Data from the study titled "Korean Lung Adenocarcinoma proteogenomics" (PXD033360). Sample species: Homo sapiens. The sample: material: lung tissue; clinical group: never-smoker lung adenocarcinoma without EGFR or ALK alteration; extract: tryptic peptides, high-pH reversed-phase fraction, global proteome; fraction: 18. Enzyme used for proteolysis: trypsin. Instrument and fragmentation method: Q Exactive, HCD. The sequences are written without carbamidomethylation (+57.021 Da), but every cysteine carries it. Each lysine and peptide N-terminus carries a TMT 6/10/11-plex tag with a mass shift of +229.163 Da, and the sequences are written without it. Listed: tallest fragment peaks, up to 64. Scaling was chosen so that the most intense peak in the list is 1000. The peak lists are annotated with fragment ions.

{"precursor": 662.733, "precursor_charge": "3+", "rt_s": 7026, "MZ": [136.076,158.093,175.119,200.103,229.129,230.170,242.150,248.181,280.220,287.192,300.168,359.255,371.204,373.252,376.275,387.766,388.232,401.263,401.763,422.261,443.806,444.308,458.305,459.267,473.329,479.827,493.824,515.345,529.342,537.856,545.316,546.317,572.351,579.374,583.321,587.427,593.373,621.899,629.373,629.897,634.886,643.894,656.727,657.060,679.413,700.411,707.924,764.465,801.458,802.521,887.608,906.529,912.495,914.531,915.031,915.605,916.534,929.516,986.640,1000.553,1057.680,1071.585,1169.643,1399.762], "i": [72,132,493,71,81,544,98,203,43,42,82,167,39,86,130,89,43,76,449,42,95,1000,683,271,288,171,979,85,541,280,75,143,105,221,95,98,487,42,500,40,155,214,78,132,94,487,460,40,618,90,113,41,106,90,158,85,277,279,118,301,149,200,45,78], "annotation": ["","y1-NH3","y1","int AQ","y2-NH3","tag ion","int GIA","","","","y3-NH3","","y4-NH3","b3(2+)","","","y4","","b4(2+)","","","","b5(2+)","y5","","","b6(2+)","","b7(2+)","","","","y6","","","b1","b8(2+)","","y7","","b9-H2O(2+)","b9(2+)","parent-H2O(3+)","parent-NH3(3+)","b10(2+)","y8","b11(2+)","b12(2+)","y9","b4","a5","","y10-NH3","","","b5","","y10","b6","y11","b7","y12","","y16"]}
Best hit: KGTGIAAQTAGIAAAAR
Match confidence: confident
Modified residues: only the fixed ones
Chemical formula: C80[13C]8H154N24[15N]2O25
Precursor neutral mass: 1985.177 Da
Order taken from the database: G2-T3